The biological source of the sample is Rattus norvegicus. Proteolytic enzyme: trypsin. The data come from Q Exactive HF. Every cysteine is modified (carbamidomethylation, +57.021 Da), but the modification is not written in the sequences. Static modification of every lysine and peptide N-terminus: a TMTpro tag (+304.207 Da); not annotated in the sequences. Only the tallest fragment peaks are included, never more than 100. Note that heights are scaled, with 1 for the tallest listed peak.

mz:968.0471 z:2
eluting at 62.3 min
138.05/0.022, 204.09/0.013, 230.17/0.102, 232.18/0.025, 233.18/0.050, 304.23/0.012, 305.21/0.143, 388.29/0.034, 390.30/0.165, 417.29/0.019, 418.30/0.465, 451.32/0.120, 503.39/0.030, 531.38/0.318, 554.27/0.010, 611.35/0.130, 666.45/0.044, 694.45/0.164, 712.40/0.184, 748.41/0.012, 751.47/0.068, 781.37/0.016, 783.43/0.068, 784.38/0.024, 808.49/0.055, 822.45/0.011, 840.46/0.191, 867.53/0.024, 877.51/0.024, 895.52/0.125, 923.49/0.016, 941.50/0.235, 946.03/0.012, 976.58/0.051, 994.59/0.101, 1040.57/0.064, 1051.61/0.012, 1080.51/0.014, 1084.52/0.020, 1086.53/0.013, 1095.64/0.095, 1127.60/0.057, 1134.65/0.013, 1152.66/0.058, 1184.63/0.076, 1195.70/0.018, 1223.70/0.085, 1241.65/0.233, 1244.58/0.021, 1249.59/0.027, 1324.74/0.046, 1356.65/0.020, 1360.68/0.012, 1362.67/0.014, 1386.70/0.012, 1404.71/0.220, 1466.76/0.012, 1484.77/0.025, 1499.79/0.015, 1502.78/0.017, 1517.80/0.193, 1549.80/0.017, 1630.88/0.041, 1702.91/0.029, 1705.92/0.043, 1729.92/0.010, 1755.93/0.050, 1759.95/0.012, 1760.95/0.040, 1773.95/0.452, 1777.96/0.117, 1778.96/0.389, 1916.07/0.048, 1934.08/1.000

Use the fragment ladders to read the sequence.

The precursor ion at m/z 968.0471 carries charge 2+, so its neutral mass is 1934.080 Da.

y ladder from the C-terminus, baseline water + proton = 19.018:
y1 451.32: +432.30 = K(+304.21)
y2 611.35: +160.03 = C(+57.02)
y3 712.40: +101.05 = T
y4 783.43: +71.03 = A
y5 840.46: +57.03 = G
y6 941.50: +101.04 = T
y7 1040.57: +99.07 = V
y8 1127.60: +87.03 = S
y9 1184.63: +57.03 = G
y10 1241.65: +57.02 = G
y11 1404.71: +163.06 = Y
y12 1517.80: +113.09 = L/I
From the last y ion to the whole peptide (MH+): 417.29 = L/I with the terminal +304.21

We read the b series from the N-terminus, starting from a proton (1.007):
b1 418.30: +417.29 = L/I with the terminal +304.21
b2 531.38: +113.08 = L/I
b3 694.45: +163.07 = Y
b4 751.47: +57.02 = G
b5 808.49: +57.02 = G
b6 895.52: +87.03 = S
b7 994.59: +99.07 = V
b8 1095.64: +101.05 = T
b9 1152.66: +57.02 = G
b10 1223.70: +71.04 = A
b11 1324.74: +101.04 = T
b12 1484.77: +160.03 = C(+57.02)
Interval from the last b ion to the full peptide (MH+ less H2O): 432.31 = K(+304.21)

The matching peptide is IIYGGSVTGATCK; 1934.079 Da is its calculated mass. The ladders do not distinguish L from I.

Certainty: secure, 99%
Fragment annotation: 418.30 = b1, 531.38 = b2, 941.50 = y6, 1241.65 = y10, 1404.71 = y11, 1517.80 = y12, 840.46 = y5, 712.40 = y3, 390.30 = a1, 694.45 = b3, 305.21 = intact tag, 611.35 = y2, 895.52 = b6, 451.32 = y1, 994.59 = b7, 1095.64 = b8, 1223.70 = b10, 1184.63 = y9, 751.47 = b4, 783.43 = y4, 1040.57 = y7, 1152.66 = b9, 1127.60 = y8, 808.49 = b5, 976.58 = b7-H2O, 1324.74 = b11, 666.45 = a3, 503.39 = a2, 1484.77 = b12, 867.53 = a6, 877.51 = b6-H2O, 1195.70 = a10, 923.49 = y6-H2O, 1499.79 = y12-H2O, 1134.65 = b9-H2O, 1386.70 = y11-H2O, 1466.76 = b12-H2O, 822.45 = y5-H2O